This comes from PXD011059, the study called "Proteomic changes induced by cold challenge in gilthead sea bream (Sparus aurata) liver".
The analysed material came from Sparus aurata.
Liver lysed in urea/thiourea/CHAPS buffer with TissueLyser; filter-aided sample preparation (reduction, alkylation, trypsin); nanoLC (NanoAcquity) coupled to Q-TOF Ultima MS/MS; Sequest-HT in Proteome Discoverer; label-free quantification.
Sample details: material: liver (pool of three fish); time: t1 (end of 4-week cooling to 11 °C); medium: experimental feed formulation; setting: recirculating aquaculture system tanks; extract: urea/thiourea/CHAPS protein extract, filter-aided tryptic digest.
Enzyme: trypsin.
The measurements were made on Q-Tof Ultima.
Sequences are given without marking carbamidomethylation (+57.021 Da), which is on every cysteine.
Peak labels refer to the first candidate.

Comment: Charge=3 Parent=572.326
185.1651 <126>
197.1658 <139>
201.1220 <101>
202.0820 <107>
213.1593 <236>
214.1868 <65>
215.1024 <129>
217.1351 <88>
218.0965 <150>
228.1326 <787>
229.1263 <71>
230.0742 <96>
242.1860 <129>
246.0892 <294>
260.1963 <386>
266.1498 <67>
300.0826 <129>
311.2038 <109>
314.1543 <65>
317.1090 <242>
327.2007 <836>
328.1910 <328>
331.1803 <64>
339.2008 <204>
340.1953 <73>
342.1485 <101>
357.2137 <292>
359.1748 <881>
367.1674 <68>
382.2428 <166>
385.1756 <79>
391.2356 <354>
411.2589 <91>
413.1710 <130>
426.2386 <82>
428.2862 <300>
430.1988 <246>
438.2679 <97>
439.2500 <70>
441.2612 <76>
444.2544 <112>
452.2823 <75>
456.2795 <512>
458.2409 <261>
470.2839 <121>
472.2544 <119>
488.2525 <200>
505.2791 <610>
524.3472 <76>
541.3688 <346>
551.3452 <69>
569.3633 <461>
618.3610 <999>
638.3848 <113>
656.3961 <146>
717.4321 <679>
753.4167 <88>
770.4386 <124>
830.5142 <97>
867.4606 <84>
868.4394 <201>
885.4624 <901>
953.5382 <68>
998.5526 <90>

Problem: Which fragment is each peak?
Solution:
| m/z | ion |
|---|---|
| 260.1963 | y2+ +LK |
| 391.2356 | y3+ +M |
| 505.2791 | y4+ +N |
| 618.3610 | y5+ +I |
| 717.4321 | y6+ +V |
| 830.5142 | y7+ +L |
| 242.1860 | b2+ +KL |
| 357.2137 | b3+ +D |
| 456.2795 | b4+ +V |
| 569.3633 | b5+ +L |
| 656.3961 | b6+ +S |
| 770.4386 | b7+ +N |
| 885.4624 | b8+ +D |
| 998.5526 | b9+ +L |
| 488.2525 | y4-NH3+ |
| 339.2008 | b3-H2O+ |
| 438.2679 | b4-H2O+ |
| 439.2500 | b4-NH3+ |
| 638.3848 | b6-H2O+ |
| 753.4167 | b7-NH3+ |
| 867.4606 | b8-H2O+ |
| 868.4394 | b8-NH3+ |
| 428.2862 | a4+ |
| 541.3688 | a5+ |
| 185.1651 | VL-CO internal |
| 201.1220 | LS internal |
| 202.0820 | SN internal |
| 213.1593 | VL internal |
| 215.1024 | DV internal |
| 218.0965 | NM-CO internal |
| 228.1326 | IN internal |
| 230.0742 | ND internal |
| 246.0892 | NM internal |
| 317.1090 | SND internal |
| 327.2007 | VIN internal |
| 328.1910 | LDV internal |
| 359.1748 | INM internal |
| 430.1988 | LSND internal |
| 458.2409 | VINM internal |
| 472.2544 | INML internal |

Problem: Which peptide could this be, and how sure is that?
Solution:
- KLDVLSNDLVINMLK, probability 99%

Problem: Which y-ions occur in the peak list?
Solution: y2, y3, y4, y5, y6 and y7.

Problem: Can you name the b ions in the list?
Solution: b2, b3, b4, b5, b6, b7, b8 and b9.

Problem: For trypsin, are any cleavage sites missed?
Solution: Missed cleavage count: 1; located after K1.